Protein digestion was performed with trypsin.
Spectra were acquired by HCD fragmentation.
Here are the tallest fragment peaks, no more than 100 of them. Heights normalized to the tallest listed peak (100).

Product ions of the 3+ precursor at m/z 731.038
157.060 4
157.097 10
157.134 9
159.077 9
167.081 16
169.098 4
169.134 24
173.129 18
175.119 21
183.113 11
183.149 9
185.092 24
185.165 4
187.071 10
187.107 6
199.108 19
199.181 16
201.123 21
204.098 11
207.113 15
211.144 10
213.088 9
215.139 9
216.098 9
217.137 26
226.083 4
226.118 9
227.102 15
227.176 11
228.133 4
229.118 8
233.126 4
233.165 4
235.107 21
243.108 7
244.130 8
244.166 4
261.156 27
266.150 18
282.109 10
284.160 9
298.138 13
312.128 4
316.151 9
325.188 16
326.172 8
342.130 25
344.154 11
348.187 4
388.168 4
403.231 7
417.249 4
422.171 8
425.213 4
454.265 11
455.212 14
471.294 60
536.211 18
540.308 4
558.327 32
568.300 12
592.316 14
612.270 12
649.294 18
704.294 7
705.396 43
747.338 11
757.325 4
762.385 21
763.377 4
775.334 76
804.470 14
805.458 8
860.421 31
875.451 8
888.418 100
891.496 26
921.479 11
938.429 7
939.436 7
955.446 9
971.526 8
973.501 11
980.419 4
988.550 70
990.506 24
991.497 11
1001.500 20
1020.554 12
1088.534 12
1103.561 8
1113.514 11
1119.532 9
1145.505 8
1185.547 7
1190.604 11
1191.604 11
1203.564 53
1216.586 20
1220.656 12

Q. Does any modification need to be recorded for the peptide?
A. No, none to report.

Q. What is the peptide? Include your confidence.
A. SGSDRNSAILSDPSVFSPLNK (99%)

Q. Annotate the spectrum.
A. 888.418 b9; 775.334 b8; 988.550 y9; 471.294 y4; 1203.564 b12; 705.396 y6; 558.327 y5; 860.421 a9; 261.156 y2; 891.496 y8; 185.092 PS internal; 201.123 LS internal; 235.107 FS internal; 1001.500 b10; 173.129 LS-CO internal; 266.150 PSV-H2O internal; 325.188 PLN internal; 199.181 IL-CO internal; 167.081 PS-H2O internal; 207.113 FS-CO internal; 804.470 y7; 298.138 LSD-H2O internal; 1088.534 b11; 1191.604 y11 isotope; 747.338 a8; 204.098 a3; 183.113 LS-H2O internal; 1190.604 y11; 227.176 IL internal; 454.265 y4-NH3; 973.501 a10; 157.097 PS-CO internal; 211.144 PL internal; 159.077 SA internal; 284.160 PSV internal; 183.149 PL-CO internal; 316.151 LSD internal; 213.088 DP internal; 244.130 y2-NH3; 971.526 y9-NH3; 1103.561 y10; 704.294 b7; 243.108 b5-H2O++; 1185.547 b12-H2O; 187.107 SV internal; 169.098 SV-H2O internal; 540.308 y5-H2O; 388.168 b8++; 757.325 b8-H2O; 228.133 LN internal